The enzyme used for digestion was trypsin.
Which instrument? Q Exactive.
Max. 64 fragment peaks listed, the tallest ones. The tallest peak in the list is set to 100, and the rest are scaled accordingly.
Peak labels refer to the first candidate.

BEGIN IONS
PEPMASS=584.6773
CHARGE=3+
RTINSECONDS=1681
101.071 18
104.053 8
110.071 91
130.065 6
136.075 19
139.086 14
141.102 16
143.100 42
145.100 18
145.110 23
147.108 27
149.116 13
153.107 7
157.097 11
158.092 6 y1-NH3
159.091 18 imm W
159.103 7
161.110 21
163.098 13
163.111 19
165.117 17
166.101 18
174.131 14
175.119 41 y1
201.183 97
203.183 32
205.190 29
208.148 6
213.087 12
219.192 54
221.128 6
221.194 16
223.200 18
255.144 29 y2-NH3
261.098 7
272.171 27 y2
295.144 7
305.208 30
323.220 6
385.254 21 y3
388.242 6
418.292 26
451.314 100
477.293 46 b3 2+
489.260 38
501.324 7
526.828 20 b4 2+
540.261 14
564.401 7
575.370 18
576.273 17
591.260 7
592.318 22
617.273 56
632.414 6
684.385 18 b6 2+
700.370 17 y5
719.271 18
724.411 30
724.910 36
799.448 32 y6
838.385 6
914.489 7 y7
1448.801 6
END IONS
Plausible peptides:
1. [+304.2054]-TK[+304.2054]DVWEIPR, probability 99%
Elemental formula: C66[13C]14H130N20[15N]2O21
Monoisotopic mass: 1751.0191 Da
Precursor mass error: -5.2 ppm
Cleavages seen: 6 of 8
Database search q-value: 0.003
Residues the ladder does not order: T1-K2, W5-E6